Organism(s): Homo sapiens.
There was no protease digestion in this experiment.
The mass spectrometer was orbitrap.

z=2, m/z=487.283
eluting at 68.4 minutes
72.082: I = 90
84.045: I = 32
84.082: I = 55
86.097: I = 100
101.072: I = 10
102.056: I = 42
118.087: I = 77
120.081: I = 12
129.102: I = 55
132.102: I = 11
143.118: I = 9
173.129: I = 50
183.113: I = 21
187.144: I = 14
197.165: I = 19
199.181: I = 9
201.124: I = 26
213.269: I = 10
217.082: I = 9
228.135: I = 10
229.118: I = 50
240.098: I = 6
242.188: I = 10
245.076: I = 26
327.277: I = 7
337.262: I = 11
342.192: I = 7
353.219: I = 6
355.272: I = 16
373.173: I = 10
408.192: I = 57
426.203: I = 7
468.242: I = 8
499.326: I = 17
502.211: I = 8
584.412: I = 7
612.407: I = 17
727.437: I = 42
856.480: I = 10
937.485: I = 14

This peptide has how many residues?
Its length is 9 residues.

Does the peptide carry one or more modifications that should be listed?
No, nothing to report.

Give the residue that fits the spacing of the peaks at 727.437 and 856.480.
Observed 129.043, residue mass 129.043, matched to glutamate (E).

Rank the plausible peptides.
KLLGSLDEV 99%

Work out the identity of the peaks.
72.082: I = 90 imm(V)
84.045: I = 32 imm(E-H2O)
84.082: I = 55 imm(K-NH3)
86.097: I = 100 imm(L/I)
101.072: I = 10 ?
102.056: I = 42 imm(E)
118.087: I = 77 y1
120.081: I = 12 ?
129.102: I = 55 ?
132.102: I = 11 ?
143.118: I = 9 ?
173.129: I = 50 int. SL-CO
183.113: I = 21 int. SL-H2O
187.144: I = 14 ?
197.165: I = 19 ?
199.181: I = 9 ?
201.124: I = 26 int. SL
213.269: I = 10 ?
217.082: I = 9 int. DE-CO
228.135: I = 10 ?
229.118: I = 50 y2-H2O
240.098: I = 6 ?
242.188: I = 10 b2
245.076: I = 26 int. DE
327.277: I = 7 a3
337.262: I = 11 b3-H2O
342.192: I = 7 ?
353.219: I = 6 ?
355.272: I = 16 b3
373.173: I = 10 int. GSLD
408.192: I = 57 ?
426.203: I = 7 ?
468.242: I = 8 ?
499.326: I = 17 b5
502.211: I = 8 ?
584.412: I = 7 a6
612.407: I = 17 b6
727.437: I = 42 b7
856.480: I = 10 b8
937.485: I = 14 ?

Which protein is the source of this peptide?
Anaphase-promoting complex subunit 1 (ANAPC1, Q9H1A4), residues 543 to 551.

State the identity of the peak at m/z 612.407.
That peak, m/z 612.407, is b6: the first 6 residues (KLLGSL), charge 1+.